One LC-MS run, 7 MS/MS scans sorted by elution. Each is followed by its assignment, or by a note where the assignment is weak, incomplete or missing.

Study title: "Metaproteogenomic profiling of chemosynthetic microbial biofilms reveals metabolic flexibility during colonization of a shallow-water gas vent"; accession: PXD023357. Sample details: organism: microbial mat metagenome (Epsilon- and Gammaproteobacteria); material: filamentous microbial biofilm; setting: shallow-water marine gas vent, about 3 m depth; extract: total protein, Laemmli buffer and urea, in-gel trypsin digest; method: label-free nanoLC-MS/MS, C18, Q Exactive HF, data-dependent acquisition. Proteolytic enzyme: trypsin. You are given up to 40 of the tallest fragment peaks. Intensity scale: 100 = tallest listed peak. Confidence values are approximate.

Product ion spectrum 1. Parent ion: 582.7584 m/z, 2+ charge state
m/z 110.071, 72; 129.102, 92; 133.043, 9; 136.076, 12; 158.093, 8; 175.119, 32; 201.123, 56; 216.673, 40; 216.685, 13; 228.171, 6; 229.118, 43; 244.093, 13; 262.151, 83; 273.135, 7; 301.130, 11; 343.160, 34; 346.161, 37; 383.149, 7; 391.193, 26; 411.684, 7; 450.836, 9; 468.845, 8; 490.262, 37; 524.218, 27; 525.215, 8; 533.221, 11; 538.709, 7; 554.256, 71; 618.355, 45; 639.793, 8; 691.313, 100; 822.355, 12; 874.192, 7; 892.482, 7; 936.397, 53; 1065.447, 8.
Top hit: VENMHYESR, 99%
Modifications: none
Fragment ions:
691.313 y5
262.151 y2
110.071 immonium H
554.256 y4
201.123 a2
936.397 y7
229.118 b2
346.161 y5^2
343.160 b3
175.119 y1
524.218 y8-H2O^2
391.193 y3
244.093 EN internal
136.076 immonium Y
822.355 y6
301.130 HY internal
533.221 y8^2
1065.447 y8
158.093 y1-NH3
383.149 NMH internal
411.684 y6^2
273.135 HY-CO internal

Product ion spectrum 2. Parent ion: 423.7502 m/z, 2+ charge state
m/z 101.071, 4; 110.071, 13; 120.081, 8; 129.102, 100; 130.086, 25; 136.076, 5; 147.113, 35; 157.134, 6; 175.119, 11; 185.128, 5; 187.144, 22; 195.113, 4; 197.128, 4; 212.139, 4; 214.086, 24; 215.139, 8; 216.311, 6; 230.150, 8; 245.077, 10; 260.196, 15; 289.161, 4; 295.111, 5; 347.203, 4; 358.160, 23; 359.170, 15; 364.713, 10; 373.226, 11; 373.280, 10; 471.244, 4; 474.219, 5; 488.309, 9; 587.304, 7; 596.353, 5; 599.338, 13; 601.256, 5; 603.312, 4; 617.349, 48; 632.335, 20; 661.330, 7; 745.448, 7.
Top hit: TKEDILK, 30% / TKEDIIK, 30% / TKEDLIK, 30%
I/L variants: identical fragment masses.
Fragment ions (first sequence):
129.102 y1-H2O
617.349 y5
147.113 y1
130.086 y1-NH3
358.160 EDI internal
260.196 y2
599.338 y5-H2O
373.226 y6^2
364.713 y6-NH3^2
373.280 y3
488.309 y4
230.150 b2
745.448 y6
587.304 b5
474.219 b4
212.139 b2-H2O
471.244 EDIL internal

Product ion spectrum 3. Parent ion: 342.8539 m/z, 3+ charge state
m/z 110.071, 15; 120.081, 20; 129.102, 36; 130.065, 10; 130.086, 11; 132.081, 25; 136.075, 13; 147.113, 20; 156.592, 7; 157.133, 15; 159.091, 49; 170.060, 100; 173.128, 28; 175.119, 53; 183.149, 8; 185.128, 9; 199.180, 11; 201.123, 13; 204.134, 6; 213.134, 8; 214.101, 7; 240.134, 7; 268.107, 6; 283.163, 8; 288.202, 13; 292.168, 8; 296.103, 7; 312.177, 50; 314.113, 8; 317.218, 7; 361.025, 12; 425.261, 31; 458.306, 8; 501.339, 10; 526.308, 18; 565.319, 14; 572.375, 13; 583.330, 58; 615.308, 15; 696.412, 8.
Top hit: WGSLGTLHR, 99%
Modifications: none
Fragment ions:
583.330 y5
175.119 y1
312.177 y2
159.091 immonium W
425.261 y3
173.128 SL-CO internal
526.308 y4
110.071 immonium H
565.319 y5-H2O
201.123 SL internal
213.134 y3^2
696.412 y6
283.163 y5-H2O^2
292.168 y5^2
156.592 y2^2

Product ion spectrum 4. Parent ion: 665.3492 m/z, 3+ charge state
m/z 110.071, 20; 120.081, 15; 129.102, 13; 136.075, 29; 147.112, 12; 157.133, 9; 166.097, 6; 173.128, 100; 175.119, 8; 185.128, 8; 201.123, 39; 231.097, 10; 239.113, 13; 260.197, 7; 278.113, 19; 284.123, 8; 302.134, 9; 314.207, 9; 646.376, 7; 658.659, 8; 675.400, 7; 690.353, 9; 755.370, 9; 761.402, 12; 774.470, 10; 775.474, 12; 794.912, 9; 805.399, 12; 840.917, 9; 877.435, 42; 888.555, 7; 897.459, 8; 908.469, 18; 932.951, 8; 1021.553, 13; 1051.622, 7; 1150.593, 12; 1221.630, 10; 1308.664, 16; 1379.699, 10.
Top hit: SILATEASAELFDEEKLK, 99%
Modifications: none
Fragment ions:
173.128 a2
201.123 b2
908.469 y7
1308.664 y11
120.081 immonium F
129.102 y1-H2O
1021.553 y8
761.402 y6
147.112 y1
1150.593 y9
805.399 y14^2
1379.699 y12
1221.630 y10
231.097 TE internal
690.353 y12^2
840.917 y15^2
302.134 ATE internal
157.133 LA-CO internal
314.207 b3
185.128 LA internal
897.459 y16^2
284.123 ATE-H2O internal
646.376 y5
260.197 y2

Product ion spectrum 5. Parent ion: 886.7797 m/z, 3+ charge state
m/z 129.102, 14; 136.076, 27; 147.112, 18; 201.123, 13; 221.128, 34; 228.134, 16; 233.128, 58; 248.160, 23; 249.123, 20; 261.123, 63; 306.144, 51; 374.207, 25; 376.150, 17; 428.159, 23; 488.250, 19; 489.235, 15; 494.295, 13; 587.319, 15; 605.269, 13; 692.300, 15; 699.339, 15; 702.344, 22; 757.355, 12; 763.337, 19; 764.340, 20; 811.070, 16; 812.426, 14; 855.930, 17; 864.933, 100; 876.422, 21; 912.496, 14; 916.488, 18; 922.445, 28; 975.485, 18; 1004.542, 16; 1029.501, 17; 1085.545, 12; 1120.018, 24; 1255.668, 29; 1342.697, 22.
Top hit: LDPYINVDPGTMSPLEHGEVFVTK, 65% / IDPYINVDPGTMSPLEHGEVFVTK, 20%
I/L variants: identical fragment masses.
Fragment ions (first sequence):
864.933 y16^2
1255.668 y11
922.445 y17^2
136.076 immonium Y
374.207 PYI internal
248.160 y2
702.344 PYINVD internal
1342.697 y12
488.250 PYIN internal
147.112 y1
916.488 y8
855.930 y16-H2O^2
376.150 DPY internal
699.339 b6-NH3
587.319 PYINV internal
489.235 b4
129.102 y1-H2O
201.123 a2
494.295 y4
1085.545 y20^2

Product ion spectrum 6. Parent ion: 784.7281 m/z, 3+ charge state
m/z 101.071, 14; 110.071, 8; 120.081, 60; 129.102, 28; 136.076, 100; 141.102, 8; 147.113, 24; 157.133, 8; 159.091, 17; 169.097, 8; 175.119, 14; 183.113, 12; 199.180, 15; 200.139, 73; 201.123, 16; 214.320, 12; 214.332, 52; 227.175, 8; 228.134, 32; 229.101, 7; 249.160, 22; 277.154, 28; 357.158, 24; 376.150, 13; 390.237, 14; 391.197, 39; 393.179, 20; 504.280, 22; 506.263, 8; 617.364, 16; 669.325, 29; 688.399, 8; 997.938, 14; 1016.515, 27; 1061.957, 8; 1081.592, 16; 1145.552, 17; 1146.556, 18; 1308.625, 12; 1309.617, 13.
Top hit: NIYLIAPMQYESFIYLMDK, 99%
Modifications: none
Fragment ions:
136.076 immonium Y
200.139 a2
120.081 immonium F
391.197 b3
228.134 b2
669.325 y5
277.154 IY internal
129.102 y1-H2O
1016.515 y8
357.158 PMQ internal
147.113 y1
249.160 IY-CO internal
504.280 b4
393.179 y3
1146.556 y9 isotope
1145.552 y9
617.364 b5
199.180 LI-CO internal
101.071 immonium Q
390.237 IYL internal
1309.617 y10 isotope
376.150 y3-NH3
1308.625 y10
227.175 LI internal
141.102 AP-CO internal
506.263 y4
169.097 AP internal
688.399 b6
229.101 PM internal

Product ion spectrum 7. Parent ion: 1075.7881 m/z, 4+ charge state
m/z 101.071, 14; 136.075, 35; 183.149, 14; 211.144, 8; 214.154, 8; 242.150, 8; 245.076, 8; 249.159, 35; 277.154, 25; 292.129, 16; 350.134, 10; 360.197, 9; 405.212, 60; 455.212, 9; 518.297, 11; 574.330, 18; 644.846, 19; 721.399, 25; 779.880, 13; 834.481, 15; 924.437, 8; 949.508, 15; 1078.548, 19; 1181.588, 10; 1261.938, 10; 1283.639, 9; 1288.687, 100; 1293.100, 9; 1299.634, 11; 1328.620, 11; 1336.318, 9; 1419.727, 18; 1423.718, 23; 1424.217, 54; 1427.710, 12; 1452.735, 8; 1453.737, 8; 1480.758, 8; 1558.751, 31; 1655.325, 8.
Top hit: IYELMNAVDEYIPEPVRETDKDFLMPIEDIFTIQGR, 90%
Modifications: none
Fragment ions:
1288.687 y11
1424.217 y24^2 isotope
136.075 immonium Y
249.159 a2
277.154 b2
721.399 y6
1423.718 y24^2
1078.548 y9
644.846 y11^2
1419.727 y12
574.330 y5
834.481 y7
949.508 y8
101.071 immonium Q
183.149 IP-CO internal
455.212 PIED internal
360.197 y3
214.154 IQ-CO internal
242.150 IQ internal
211.144 IP internal
245.076 DE internal